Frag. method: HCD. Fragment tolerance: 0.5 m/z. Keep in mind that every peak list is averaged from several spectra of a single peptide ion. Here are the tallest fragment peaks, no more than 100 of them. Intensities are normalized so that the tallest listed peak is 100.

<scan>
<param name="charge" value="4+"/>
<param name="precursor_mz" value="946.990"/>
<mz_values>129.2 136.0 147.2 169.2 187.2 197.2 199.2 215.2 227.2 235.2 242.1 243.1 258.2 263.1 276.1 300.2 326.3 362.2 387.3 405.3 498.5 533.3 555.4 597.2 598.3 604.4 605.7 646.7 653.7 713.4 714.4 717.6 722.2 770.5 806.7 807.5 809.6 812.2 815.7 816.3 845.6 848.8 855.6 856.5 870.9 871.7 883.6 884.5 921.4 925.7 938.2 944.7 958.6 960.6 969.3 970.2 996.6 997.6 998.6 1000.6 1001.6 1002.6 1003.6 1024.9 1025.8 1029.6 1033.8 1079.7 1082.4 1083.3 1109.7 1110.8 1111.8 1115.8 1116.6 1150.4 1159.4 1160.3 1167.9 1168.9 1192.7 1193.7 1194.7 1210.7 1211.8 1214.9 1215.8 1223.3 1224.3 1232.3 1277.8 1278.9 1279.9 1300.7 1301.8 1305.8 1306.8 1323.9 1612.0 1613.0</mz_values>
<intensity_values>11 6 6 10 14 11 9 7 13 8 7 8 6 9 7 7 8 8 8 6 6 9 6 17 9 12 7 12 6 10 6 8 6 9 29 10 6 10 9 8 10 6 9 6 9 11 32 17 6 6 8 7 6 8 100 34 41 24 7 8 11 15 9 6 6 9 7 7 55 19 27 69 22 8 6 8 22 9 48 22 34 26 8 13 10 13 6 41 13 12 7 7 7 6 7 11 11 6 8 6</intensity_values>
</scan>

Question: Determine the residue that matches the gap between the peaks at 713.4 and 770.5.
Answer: Between the peaks lies a gap of 57.1, matching glycine (G), for which the residue mass is 57.0.

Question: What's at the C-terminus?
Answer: Residue: lysine (K).

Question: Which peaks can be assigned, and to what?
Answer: {"129.2": "y1-H2O+", "147.2": "y1+", "235.2": "a2+", "263.1": "b2+", "276.1": "y2+", "362.2": "b3+", "387.3": "y3-H2O+", "405.3": "y3+", "533.3": "y4+", "555.4": "b10++", "604.4": "y5+", "646.7": "y17+++", "713.4": "b6+", "714.4": "b6+ isotope", "717.6": "y6+", "770.5": "b7+", "806.7": "y14++", "812.2": "b15++", "845.6": "y7+", "855.6": "a8+", "870.9": "y15++", "883.6": "b8+", "884.5": "b8+ isotope", "958.6": "y8+", "969.3": "y17++", "996.6": "b9+", "997.6": "b9+ isotope", "1029.6": "y9+", "1033.8": "y18++", "1082.4": "y19++", "1109.7": "b10+", "1110.8": "y20++", "1167.9": "y21++", "1192.7": "b11-H2O+", "1193.7": "b11-H2O+ isotope", "1210.7": "b11+", "1211.8": "b11+ isotope", "1300.7": "y11+", "1305.8": "b12-H2O+", "1323.9": "b12+", "1612.0": "y14+", "1613.0": "y14+ isotope"}

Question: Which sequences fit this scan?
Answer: DFVVHDGLLLTIQNGPEPVEPVDRDAIQLAQEEK
Probability: 99%